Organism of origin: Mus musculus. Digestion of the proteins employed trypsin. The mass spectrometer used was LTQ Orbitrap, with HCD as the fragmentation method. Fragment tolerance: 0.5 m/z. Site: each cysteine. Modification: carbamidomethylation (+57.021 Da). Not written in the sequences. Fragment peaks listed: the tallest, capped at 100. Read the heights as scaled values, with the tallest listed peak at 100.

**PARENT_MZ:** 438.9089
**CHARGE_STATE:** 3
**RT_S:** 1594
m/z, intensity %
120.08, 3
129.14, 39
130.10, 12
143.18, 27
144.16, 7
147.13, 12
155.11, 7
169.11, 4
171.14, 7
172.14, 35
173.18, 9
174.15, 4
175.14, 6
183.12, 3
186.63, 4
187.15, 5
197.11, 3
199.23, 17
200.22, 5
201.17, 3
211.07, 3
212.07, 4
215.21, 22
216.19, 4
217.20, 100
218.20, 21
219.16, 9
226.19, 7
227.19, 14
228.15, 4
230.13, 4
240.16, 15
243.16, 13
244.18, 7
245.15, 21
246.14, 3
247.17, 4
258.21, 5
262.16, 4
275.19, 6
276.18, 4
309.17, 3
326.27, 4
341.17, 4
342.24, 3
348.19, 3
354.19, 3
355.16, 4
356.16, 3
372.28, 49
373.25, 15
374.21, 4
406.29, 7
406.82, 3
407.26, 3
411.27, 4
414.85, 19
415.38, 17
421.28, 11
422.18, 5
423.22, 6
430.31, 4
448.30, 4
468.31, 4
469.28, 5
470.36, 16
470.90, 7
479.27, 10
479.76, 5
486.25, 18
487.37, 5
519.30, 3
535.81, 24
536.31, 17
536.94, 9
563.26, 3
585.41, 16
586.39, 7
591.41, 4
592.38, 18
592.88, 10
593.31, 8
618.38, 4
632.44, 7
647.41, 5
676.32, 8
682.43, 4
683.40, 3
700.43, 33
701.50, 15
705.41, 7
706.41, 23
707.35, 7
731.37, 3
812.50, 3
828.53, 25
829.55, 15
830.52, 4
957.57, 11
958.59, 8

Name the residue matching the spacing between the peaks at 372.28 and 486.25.
The spacing comes out at 113.97. That corresponds to asparagine (N), residue mass 114.04.

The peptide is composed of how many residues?
12 residues.

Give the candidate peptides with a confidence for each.
MLLEKDVNPGAK (confidence 99%)

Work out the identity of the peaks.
{"129.14": "y1-H2O", "147.13": "y1", "217.20": "a2", "218.20": "y2", "227.19": "b2-H2O", "245.15": "b2", "258.21": "y3-NH3", "275.19": "y3", "372.28": "y4", "373.25": "y4 isotope", "414.85": "y8²⁺", "468.31": "y5-H2O", "479.27": "y9²⁺", "486.25": "y5", "535.81": "y10²⁺", "585.41": "y6", "586.39": "y6 isotope", "592.38": "y11²⁺", "700.43": "y7", "701.50": "y7 isotope", "828.53": "y8", "957.57": "y9", "958.59": "y9 isotope"}

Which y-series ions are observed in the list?
y1, y2, y3, y4, y5, y6, y7, y8, y9, y10 and y11.

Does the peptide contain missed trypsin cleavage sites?
Yes: after K5 (1 in all).

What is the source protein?
Serine/arginine repetitive matrix protein 2 (Srrm2, Q8BTI8), residues 97 to 108.

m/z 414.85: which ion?
The ion observed at m/z 414.85 is y8²⁺. It represents the last 8 residues (KDVNPGAK), charge 2+.